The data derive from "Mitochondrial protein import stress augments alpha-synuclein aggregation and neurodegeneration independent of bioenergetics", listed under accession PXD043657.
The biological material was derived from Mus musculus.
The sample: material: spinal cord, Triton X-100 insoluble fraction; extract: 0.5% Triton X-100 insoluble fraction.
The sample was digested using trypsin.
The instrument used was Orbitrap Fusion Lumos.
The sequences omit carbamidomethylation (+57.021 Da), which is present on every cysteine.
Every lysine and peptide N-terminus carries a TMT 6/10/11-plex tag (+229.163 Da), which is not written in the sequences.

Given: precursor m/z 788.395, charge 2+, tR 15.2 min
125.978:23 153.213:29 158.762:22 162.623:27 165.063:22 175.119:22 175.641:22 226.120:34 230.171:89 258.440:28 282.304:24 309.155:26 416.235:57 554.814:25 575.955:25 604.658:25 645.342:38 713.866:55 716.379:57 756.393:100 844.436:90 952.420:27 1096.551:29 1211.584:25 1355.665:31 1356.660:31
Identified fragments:
ion	m/z
y1	175.119
b2	416.235
b4	645.342
b5	716.379
b6	844.436
y10-CH4SO	1096.551
y11-CH4SO	1211.584
precursor-CH4SO++	756.393
tag ion	230.171
Likeliest peptide: ADTQAQPQM[Oxidation]QGR, 90%
Matched intensity: 52%
From protein: Protein bassoon (Bsn, O88737)
Taxon: Mus musculus
Observed mass: 1574.775 Da
Order not fixed by the main ion series: A1-D2, T3-Q4, P7-G11